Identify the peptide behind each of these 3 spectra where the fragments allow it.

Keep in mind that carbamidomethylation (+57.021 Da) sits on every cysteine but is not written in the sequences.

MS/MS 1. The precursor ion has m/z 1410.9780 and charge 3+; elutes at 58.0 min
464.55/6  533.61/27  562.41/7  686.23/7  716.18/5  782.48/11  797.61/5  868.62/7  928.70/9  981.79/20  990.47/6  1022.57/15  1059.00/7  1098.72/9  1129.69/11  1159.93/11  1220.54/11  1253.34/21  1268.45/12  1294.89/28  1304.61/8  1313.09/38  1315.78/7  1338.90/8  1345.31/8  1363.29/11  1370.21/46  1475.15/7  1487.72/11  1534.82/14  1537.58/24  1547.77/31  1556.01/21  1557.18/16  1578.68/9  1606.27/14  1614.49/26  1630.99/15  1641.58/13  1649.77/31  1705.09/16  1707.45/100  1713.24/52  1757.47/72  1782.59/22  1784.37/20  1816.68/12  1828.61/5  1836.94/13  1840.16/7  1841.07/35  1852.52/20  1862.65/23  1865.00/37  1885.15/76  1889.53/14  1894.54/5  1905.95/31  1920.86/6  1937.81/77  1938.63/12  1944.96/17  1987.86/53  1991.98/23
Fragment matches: y(5) (533.61), y(10)^2 (562.41), y(12)^2 (686.23), y(9) (1022.57), y(24)^2 (1313.09), b(25)^2 (1338.90), b(28)^2 (1475.15), y(14) (1556.01), y(14) 13C (1557.18), b(32)^2 (1713.24), y(32)^2 (1757.47), b(34)-H2O^2 (1841.07), y(34)^2 (1889.53), y(35)^2 (1937.81)
Possible sequences:
#1 GADIPTYVM[Oxidation]GVNEQDYGHDVANIISNASCTTN[Deamidated]CLAPFAK | medium
#2 GADIPTYVM[Oxidation]GVNEQDYGHDVAN[Deamidated]IISNASCTTNCLAPFAK | very low
Same sequence; the site is what is uncertain.

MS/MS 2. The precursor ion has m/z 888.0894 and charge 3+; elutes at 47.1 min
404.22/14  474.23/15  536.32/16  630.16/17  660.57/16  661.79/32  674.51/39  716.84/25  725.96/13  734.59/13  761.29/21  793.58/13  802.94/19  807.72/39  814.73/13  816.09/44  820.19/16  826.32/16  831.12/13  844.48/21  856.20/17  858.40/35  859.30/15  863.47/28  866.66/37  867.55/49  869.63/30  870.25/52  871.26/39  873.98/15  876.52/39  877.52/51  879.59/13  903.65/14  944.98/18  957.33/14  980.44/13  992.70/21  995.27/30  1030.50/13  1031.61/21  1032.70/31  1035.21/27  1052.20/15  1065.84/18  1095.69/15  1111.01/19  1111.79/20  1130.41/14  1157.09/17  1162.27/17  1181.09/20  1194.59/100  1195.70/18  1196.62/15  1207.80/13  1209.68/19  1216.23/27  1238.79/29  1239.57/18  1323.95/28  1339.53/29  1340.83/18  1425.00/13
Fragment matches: y(4) (404.22), b(4) or b(8)^2 (474.23), y(6) (660.57), y(11)^2 (661.79), b(6) (674.51), b(12)^2 (734.59), b(7) (761.29), b(13)^2 (816.09), y(14)^2 (858.40), b(15)^2 (944.98), b(16)-H2O^2 (992.70), y(9) (1031.61), b(17)^2 (1065.84), y(10) (1194.59), y(10) 13C (1195.70), y(20)^2 (1209.68), b(10) (1238.79), b(11) (1339.53)
Possible sequences:
#1 SRTEAESWYQTKYEELQQTAGR at M+1 | medium
#2 SRTEAESWYQ[Deamidated]TKYEELQQTAGR | very low
#3 SRTEAESWYQTKYEELQ[Deamidated]QTAGR | very low
#4 SRTEAESWYQTKYEELQQ[Deamidated]TAGR | very low

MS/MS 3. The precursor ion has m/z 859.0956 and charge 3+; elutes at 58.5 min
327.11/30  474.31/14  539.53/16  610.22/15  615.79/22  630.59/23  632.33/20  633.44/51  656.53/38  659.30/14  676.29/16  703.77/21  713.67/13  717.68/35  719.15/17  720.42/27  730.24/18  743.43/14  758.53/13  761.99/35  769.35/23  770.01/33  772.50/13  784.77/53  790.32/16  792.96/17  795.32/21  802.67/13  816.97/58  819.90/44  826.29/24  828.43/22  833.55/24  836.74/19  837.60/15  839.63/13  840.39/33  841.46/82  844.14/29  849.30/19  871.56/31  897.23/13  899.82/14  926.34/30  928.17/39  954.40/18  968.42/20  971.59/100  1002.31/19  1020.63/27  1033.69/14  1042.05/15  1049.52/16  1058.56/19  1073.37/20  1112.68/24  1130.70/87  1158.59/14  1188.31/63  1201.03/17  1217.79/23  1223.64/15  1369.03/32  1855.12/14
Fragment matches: b(13)^2 (630.59), y(6) (633.44), b(6) (656.53), y(7) (720.42), y(8) (833.55), y(17)^2 (839.63), b(18)^2 (871.56), b(19)^2 (928.17), b(20)^2 (971.59), y(22)-H2O^2 (1073.37), y(23)^2 (1130.70), b(19) (1855.12)
Possible sequences:
#1 SINPDEAVAYGAAVQAAILSGEGNEK at M+1 | fairly high

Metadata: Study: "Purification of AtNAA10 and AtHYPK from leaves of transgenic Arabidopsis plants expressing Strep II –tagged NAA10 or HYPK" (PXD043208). Taxon: Arabidopsis thaliana. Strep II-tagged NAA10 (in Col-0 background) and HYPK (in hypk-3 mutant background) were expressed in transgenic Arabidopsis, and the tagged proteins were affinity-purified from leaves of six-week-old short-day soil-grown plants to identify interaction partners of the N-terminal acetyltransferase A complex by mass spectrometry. Digested with trypsin. Acquired on Q Exactive HF with CID. Low-resolution MS/MS; allow 0.5 m/z on fragment masses.